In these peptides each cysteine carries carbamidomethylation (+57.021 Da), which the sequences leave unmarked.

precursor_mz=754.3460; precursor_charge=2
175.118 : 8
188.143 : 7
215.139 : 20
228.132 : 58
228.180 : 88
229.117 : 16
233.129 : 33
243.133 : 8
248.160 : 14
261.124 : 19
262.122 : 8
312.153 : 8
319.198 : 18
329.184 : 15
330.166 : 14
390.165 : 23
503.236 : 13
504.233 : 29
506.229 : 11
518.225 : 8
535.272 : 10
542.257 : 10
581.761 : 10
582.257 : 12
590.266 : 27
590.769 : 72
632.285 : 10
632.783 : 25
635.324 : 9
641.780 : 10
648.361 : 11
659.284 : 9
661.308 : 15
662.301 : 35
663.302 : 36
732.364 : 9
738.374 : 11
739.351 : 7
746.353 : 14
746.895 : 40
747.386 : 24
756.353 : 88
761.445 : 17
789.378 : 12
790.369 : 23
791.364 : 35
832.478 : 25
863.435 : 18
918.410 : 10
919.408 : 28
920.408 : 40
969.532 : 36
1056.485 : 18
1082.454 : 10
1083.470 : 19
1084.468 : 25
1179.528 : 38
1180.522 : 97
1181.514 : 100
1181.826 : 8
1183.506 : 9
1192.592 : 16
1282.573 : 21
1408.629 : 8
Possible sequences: {"INTPYEQ[Deamidated]GTPCAR": "tentative, 40%", "IN[Deamidated]TPYEQGTPCAR": "speculative, 35%", "another sequence or form": "speculative, 25%"}
The fragments leave the site open.
Measured neutral mass: 1506.677 Da
Fragment annotation (first sequence):
| m/z | ion |
|---|---|
| 228.132 | b2 |
| 1179.528 | y10 |
| 919.408 | y8 |
| 590.266 | y10^2 |
| 661.308 | y6 |
| 329.184 | b3 |
| 503.236 | y4 |
| 1082.454 | y9 |
| 175.118 | y1 |
| 312.153 | b3-17 |

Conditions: The analysed material came from Equus caballus. Recorded for this sample: material: spermatozoa (semen pellet). The sample was digested using trypsin. How were the spectra acquired? On Q Exactive HF, using HCD.